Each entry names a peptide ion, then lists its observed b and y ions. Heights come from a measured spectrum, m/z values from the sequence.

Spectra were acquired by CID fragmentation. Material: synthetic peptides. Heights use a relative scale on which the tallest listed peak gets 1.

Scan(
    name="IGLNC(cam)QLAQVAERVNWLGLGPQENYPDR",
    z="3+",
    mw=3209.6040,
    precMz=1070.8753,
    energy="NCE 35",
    peakList={387.199: (0.13, "y3"), 398.240: (0.02, "b4"), 509.733: (0.07, "y8^2"), 538.244: (0.04, "y9^2"), 550.262: (0.08, "y4"), 558.270: (0.03, "b5"), 594.786: (0.05, "y10^2"), 623.297: (0.05, "y11^2"), 664.305: (0.13, "y5"), 679.839: (0.03, "y12^2"), 686.329: (0.05, "b6"), 727.383: (0.07, "b13^2"), 772.878: (0.08, "y13^2"), 776.917: (0.09, "b14^2"), 793.348: (0.11, "y6"), 799.413: (0.06, "b7"), 829.900: (0.01, "y14^2"), 833.938: (0.21, "b15^2"), 870.450: (0.20, "b8"), 921.406: (0.03, "y7"), 926.978: (0.46, "b16^2"), 957.484: (0.24, "y16^2"), 983.520: (0.42, "b17^2"), 998.509: (0.06, "b9"), 1012.031: (0.34, "b18^2"), 1018.459: (0.70, "y8"), 1022.006: (0.22, "y17^2"), 1057.524: (0.31, "y18^2"), 1075.480: (0.09, "y9"), 1097.083: (0.23, "b20^2"), 1097.577: (0.04, "b10"), 1107.059: (0.30, "y19^2"), 1168.614: (0.06, "b11"), 1171.088: (0.36, "y20^2"), 1188.564: (0.20, "y10"), 1206.606: (0.57, "y21^2"), 1209.639: (0.06, "b22^2"), 1245.586: (1.00, "y11"), 1263.148: (0.36, "y22^2"), 1274.161: (0.04, "b23^2"), 1297.657: (0.05, "b12"), 1327.178: (0.26, "y23^2"), 1331.182: (0.04, "b24^2"), 1358.670: (0.28, "y12"), 1407.193: (0.31, "y24^2"), 1412.714: (0.22, "b25^2"), 1453.758: (0.02, "b13"), 1464.214: (0.22, "y25^2"), 1518.753: (0.06, "b27^2"), 1520.756: (0.02, "y26^2"), 1544.749: (0.10, "y13"), 1549.267: (0.02, "y27^2"), 1552.826: (0.05, "b14"), 1658.792: (0.09, "y14"), 1666.869: (0.05, "b15"), 1757.861: (0.01, "y15"), 1852.949: (0.05, "b16"), 1966.033: (0.03, "b17")}
)

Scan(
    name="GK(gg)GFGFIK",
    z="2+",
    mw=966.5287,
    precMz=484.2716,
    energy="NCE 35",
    peakList={147.113: (0.03, "y1"), 252.632: (0.05, "b4^2"), 260.197: (0.06, "y2"), 300.167: (0.21, "b2"), 357.188: (0.04, "b3"), 407.265: (0.03, "y3"), 455.761: (0.42, "y7^2"), 464.287: (0.12, "y4"), 504.257: (0.04, "b4"), 561.278: (0.02, "b5"), 611.355: (0.08, "y5"), 668.377: (1.00, "y6"), 708.346: (0.09, "b6"), 821.430: (0.16, "b7")}
)

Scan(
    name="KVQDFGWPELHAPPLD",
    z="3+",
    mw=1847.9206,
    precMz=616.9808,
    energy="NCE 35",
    peakList={344.182: (0.02, "y3"), 356.229: (0.02, "b3"), 431.216: (0.06, "b7^2"), 441.234: (0.05, "y4"), 471.256: (0.01, "b4"), 494.759: (0.26, "y9^2"), 512.271: (0.01, "y5"), 587.798: (0.01, "y10^2"), 600.806: (0.02, "b10^2"), 669.336: (0.04, "b11^2"), 675.346: (0.03, "b6"), 704.854: (0.21, "b12^2"), 753.380: (0.20, "b13^2"), 762.414: (0.02, "y7"), 801.907: (0.05, "b14^2"), 858.449: (1.00, "b15^2"), 861.425: (0.19, "b7"), 988.510: (0.10, "y9")}
)

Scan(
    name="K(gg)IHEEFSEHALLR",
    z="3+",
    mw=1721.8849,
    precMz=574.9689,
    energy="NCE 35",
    peakList={175.119: (0.03, "y1"), 288.203: (0.04, "y2"), 305.195: (0.22, "y5^2"), 311.669: (0.01, "b4^2"), 356.229: (0.09, "b2"), 369.716: (0.02, "y6^2"), 376.190: (0.02, "b5^2"), 401.287: (0.19, "y3"), 413.233: (0.07, "y7^2"), 449.725: (0.04, "b6^2"), 472.324: (0.42, "y4"), 486.767: (0.21, "y8^2"), 493.288: (0.08, "b3"), 551.288: (0.07, "y9^2"), 557.762: (0.12, "b8^2"), 609.383: (0.25, "y5"), 615.809: (0.14, "y10^2"), 622.331: (0.04, "b4"), 626.291: (0.22, "b9^2"), 661.810: (0.09, "b10^2"), 684.339: (1.00, "y11^2"), 718.352: (0.05, "b11^2"), 738.426: (0.06, "y6"), 740.881: (0.11, "y12^2"), 751.373: (0.10, "b5"), 774.894: (0.05, "b12^2"), 825.458: (0.07, "y7"), 898.442: (0.04, "b6"), 972.526: (0.03, "y8"), 985.474: (0.03, "b7"), 1101.569: (0.05, "y9"), 1114.516: (0.07, "b8"), 1230.611: (0.02, "y10")}
)

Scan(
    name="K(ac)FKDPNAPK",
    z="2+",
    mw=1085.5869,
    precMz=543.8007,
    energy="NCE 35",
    peakList={244.166: (0.13, "y2"), 315.203: (0.03, "y3"), 318.181: (0.07, "b2"), 446.276: (0.04, "b3"), 470.748: (0.02, "b8^2"), 526.298: (1.00, "y5"), 561.303: (0.84, "b4"), 641.325: (0.05, "y6"), 769.420: (0.11, "y7"), 772.399: (0.02, "b6"), 843.436: (0.19, "b7"), 916.489: (0.02, "y8")}
)

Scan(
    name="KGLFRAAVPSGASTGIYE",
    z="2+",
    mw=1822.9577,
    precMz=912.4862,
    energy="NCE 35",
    peakList={311.124: (0.03, "y2"), 578.335: (0.01, "b12^2"), 582.277: (0.02, "y5"), 602.377: (0.03, "b5"), 621.851: (0.01, "b13^2"), 669.309: (0.02, "y6"), 672.375: (0.05, "b14^2"), 673.414: (0.03, "b6"), 700.886: (0.16, "b15^2"), 744.452: (0.11, "b7"), 757.428: (0.51, "b16^2"), 797.368: (0.02, "y8"), 838.960: (0.41, "b17^2"), 843.520: (1.00, "b8"), 848.439: (0.05, "y17^2"), 884.400: (0.01, "y9"), 940.573: (0.02, "b9"), 981.452: (0.62, "y10"), 1027.605: (0.03, "b10"), 1080.521: (0.05, "y11"), 1084.626: (0.02, "b11"), 1155.663: (0.11, "b12"), 1242.695: (0.04, "b13"), 1343.743: (0.02, "b14"), 1378.696: (0.01, "y14"), 1400.765: (0.02, "b15"), 1513.849: (0.03, "b16"), 1695.870: (0.02, "y17")}
)

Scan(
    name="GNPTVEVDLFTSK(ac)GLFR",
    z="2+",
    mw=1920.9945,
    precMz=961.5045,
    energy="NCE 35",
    peakList={322.187: (0.19, "y2"), 370.172: (0.03, "b4"), 435.271: (0.12, "y3"), 469.241: (0.08, "b5"), 492.293: (0.69, "y4"), 598.283: (0.12, "b6"), 662.398: (0.53, "y5"), 697.352: (0.18, "b7"), 715.862: (0.03, "b13^2"), 727.388: (0.02, "y12^2"), 744.372: (0.02, "b14^2"), 749.430: (0.73, "y6"), 776.922: (0.04, "y13^2"), 800.914: (0.02, "b15^2"), 812.378: (0.12, "b8"), 827.446: (0.02, "y14^2"), 850.478: (1.00, "y7"), 874.449: (0.04, "b16^2"), 875.972: (0.90, "y15^2"), 925.463: (0.42, "b9"), 932.994: (0.09, "y16^2"), 997.547: (0.82, "y8"), 1072.531: (0.46, "b10"), 1110.631: (0.32, "y9"), 1173.579: (0.36, "b11"), 1225.658: (0.89, "y10"), 1260.611: (0.11, "b12"), 1324.726: (0.40, "y11"), 1430.716: (0.30, "b13"), 1453.769: (0.77, "y12"), 1487.738: (0.12, "b14"), 1552.837: (0.12, "y13"), 1600.822: (0.33, "b15"), 1653.885: (0.01, "y14"), 1747.890: (0.17, "b16")}
)

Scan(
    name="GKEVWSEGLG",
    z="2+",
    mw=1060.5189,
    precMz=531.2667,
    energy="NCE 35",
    peakList={186.124: (0.06, "b2"), 189.123: (0.02, "y2"), 246.145: (0.05, "y3"), 315.166: (0.03, "b3"), 375.187: (0.07, "y4"), 414.235: (0.41, "b4"), 437.209: (0.04, "b8^2"), 462.219: (0.57, "y5"), 493.751: (1.00, "b9^2"), 502.756: (0.04, "y9^2"), 600.314: (0.76, "b5"), 648.299: (0.47, "y6"), 687.346: (0.17, "b6"), 747.367: (0.04, "y7"), 816.389: (0.13, "b7"), 873.410: (0.07, "b8"), 876.410: (0.06, "y8"), 986.494: (0.01, "b9")}
)

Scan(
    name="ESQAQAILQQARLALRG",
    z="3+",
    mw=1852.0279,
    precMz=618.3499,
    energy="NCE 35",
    peakList={232.140: (0.01, "y2"), 343.227: (0.11, "y6^2"), 345.224: (0.06, "y3"), 378.746: (0.12, "y7^2"), 416.178: (0.08, "b4"), 442.775: (0.22, "y8^2"), 506.804: (0.38, "y9^2"), 529.346: (0.09, "y5"), 544.236: (0.08, "b5"), 563.346: (0.77, "y10^2"), 655.407: (1.00, "y12^2"), 662.852: (0.01, "b12^2"), 719.436: (0.88, "y13^2"), 728.357: (0.04, "b7"), 754.955: (0.59, "y14^2"), 756.484: (0.16, "y7"), 811.455: (0.02, "b15^2"), 818.984: (0.17, "y15^2"), 841.441: (0.03, "b8"), 862.500: (0.03, "y16^2")}
)

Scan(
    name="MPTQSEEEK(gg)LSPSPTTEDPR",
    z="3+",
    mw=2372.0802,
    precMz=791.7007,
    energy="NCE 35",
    peakList={272.172: (0.83, "y2"), 309.148: (0.01, "y5^2"), 330.148: (0.02, "b3"), 387.199: (0.01, "y3"), 408.198: (0.02, "y7^2"), 458.207: (0.04, "b4"), 500.241: (0.08, "y9^2"), 543.757: (0.14, "y10^2"), 545.239: (0.06, "b5"), 587.756: (0.04, "b9^2"), 617.289: (0.03, "y5"), 644.298: (0.05, "b10^2"), 674.281: (0.16, "b6"), 687.814: (0.20, "b11^2"), 718.337: (0.03, "y6"), 721.368: (0.02, "y12^2"), 736.340: (0.02, "b12^2"), 779.856: (0.06, "b13^2"), 803.324: (0.07, "b7"), 815.389: (0.39, "y7"), 850.410: (0.01, "y14^2"), 878.907: (0.02, "b15^2"), 902.421: (0.06, "y8"), 914.932: (0.03, "y15^2"), 929.430: (0.05, "b16^2"), 932.367: (0.15, "b8"), 958.448: (0.04, "y16^2"), 993.952: (0.01, "b17^2"), 999.474: (0.59, "y9"), 1022.477: (0.01, "y17^2"), 1051.465: (1.00, "b18^2"), 1073.001: (0.05, "y18^2"), 1086.506: (0.21, "y10"), 1121.527: (0.05, "y19^2"), 1174.505: (0.04, "b9"), 1199.590: (0.03, "y11"), 1287.589: (0.20, "b10"), 1374.621: (0.19, "b11"), 1558.705: (0.04, "b13")}
)

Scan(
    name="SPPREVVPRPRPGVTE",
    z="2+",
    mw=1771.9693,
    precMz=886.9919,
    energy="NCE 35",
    peakList={438.246: (0.13, "b4"), 502.251: (0.20, "y5"), 567.289: (0.13, "b5"), 636.370: (0.33, "b11^2"), 668.373: (0.07, "y12^2"), 713.407: (0.13, "b13^2"), 755.405: (0.27, "y7"), 762.942: (0.13, "b14^2"), 765.425: (0.27, "b7"), 794.950: (0.60, "y14^2"), 813.465: (1.00, "b15^2"), 843.476: (0.53, "y15^2"), 862.478: (0.13, "b8"), 1018.579: (0.13, "b9"), 1206.695: (0.20, "y11"), 1271.733: (0.13, "b11"), 1335.738: (0.07, "y12")}
)

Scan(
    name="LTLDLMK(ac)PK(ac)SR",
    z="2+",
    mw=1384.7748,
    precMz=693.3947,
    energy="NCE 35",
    peakList={262.151: (0.02, "y2"), 415.731: (0.02, "y6^2"), 443.250: (0.05, "b4"), 472.273: (0.01, "y7^2"), 529.309: (1.00, "y4"), 529.787: (0.12, "y8^2"), 556.334: (0.11, "b5"), 586.329: (0.10, "y9^2"), 636.853: (0.01, "y10^2"), 699.415: (0.27, "y5"), 830.455: (0.30, "y6"), 857.480: (0.34, "b7"), 943.539: (0.08, "y7"), 1058.566: (0.07, "y8"), 1124.638: (0.03, "b9"), 1171.650: (0.02, "y9"), 1211.670: (0.01, "b10")}
)